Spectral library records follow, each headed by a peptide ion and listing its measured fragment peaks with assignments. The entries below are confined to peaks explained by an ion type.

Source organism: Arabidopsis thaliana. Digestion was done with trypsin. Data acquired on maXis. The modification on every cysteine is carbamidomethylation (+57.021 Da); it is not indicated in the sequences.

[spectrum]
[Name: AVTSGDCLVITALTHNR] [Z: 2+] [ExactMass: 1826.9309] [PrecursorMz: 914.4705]
mass;Int.;Ion
1137.6774;29.17;y10
1024.5894;41.65;y9
925.5206;100.00;y8
903.4175;21.02;b9
829.4186;60.68;y15++
812.4367;80.03;y7
804.3610;21.53;b8
786.3492;25.85;b8-H2O
776.3608;18.35;a8
711.3898;64.48;y6
640.3527;44.14;y5
527.2689;72.15;y4
426.2191;30.30;y3
361.1363;22.77;int. TSGD
How sure: firm, 99%

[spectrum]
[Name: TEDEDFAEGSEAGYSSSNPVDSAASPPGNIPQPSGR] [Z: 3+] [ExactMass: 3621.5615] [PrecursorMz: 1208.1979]
mass;Int.;Ion
1501.5548;9.86;b14
1443.6628;3.94;y30++
1343.6204;6.84;y28++
1315.1156;4.09;y27++
1277.6641;4.93;y13
1271.6053;3.51;y26++
1210.4335;5.90;b11
1202.5215;5.97;prec-NH3+++
1202.2114;4.64;prec-H2O+++
1171.5520;5.20;y24++
1119.5892;30.37;y11
1061.5150;9.00;y22++
1052.5153;3.94;y22-H2O++
1022.5449;6.07;y10
974.4769;3.42;y20++
937.3352;11.98;b8
873.9451;13.27;y18++
808.3007;7.37;b7
754.4175;5.02;y7
737.2570;3.94;b6
641.3358;56.54;y6
603.8146;6.94;y12++
590.1942;3.45;b5
560.2983;100.00;y11++
479.2599;7.81;int. PPGNI
416.2236;25.27;y4
366.1771;2.86;int. PPGN
How sure: firm, 99%